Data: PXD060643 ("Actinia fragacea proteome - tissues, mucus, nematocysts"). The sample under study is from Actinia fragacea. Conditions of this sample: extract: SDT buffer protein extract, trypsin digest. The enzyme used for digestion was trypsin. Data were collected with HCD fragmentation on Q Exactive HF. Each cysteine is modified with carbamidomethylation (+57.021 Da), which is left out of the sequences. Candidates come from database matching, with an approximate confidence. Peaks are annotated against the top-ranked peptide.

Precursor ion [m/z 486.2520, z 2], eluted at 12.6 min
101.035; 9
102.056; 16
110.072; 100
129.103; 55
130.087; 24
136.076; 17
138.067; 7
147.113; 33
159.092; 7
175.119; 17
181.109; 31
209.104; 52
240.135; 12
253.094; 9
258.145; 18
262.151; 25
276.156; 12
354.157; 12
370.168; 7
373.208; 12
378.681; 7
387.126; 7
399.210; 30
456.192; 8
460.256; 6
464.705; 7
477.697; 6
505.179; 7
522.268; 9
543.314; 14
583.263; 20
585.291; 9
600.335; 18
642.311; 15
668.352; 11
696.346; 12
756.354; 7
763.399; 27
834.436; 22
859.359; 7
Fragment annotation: 147.113 is y1 +K, 276.156 is y2 +E, 543.314 is y5 +PGL, 600.335 is y6 +G, 763.399 is y7 +Y, 834.436 is y8 +A, 209.104 is b2 +HA, 583.263 is b6, 696.346 is b7 +L, 129.103 is y1-H2O, 130.087 is y1-NH3, 258.145 is y2-H2O, 354.157 is b3-H2O, 181.109 is a2, 668.352 is a7, 102.056 is imm E, 110.072 is imm H, 136.076 is imm Y
Proposed peptides:
1. HAYGPGLEK | confident
Formula: C44H66N12O13
Theoretical neutral mass: 970.4872 Da
Bonds covered: 7 of 8
Source protein: Filamin-A-like (LOC116305872, A0A6P8IWE9)
Location: 564-572
Precursor neutral mass: 970.489 Da